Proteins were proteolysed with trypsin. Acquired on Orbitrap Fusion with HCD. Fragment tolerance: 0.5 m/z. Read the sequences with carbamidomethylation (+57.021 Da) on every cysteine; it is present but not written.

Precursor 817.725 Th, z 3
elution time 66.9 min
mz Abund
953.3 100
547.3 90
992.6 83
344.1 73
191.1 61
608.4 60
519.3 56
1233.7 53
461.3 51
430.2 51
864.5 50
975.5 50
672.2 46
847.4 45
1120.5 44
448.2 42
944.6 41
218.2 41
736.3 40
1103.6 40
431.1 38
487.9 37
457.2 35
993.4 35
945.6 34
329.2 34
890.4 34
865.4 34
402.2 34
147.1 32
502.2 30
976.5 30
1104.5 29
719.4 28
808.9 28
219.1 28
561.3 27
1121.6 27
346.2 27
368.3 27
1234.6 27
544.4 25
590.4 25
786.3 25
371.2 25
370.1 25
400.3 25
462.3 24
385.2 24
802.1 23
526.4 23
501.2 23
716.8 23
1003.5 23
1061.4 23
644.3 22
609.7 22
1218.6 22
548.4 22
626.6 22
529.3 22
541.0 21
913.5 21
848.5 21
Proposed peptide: AFGGDVPMDLSQLQQQQFDQAK (99%)
Mods: none
Explained intensity: 54%
Peptide ends: one end was not made by the enzyme
Peaks accounted for:
147.1,y1
191.1,a2
218.2,y2
346.2,y3
430.2,b5-H2O
448.2,b5
461.3,y4
502.2,b10 2+
529.3,b6-H2O
547.3,b6
548.4,b6 isotope
608.4,y5
609.7,b12 2+
644.3,b7
719.4,y6-NH3
736.3,y6
864.5,y7
865.4,y7 isotope
890.4,b9
913.5,b17-H2O 2+
953.3,y16 2+
975.5,y8-NH3 or a10
992.6,y8
993.4,y8 isotope
1003.5,b10
1120.5,y9
1121.6,y9 isotope
1218.6,b12
1233.7,y10
1234.6,y10 isotope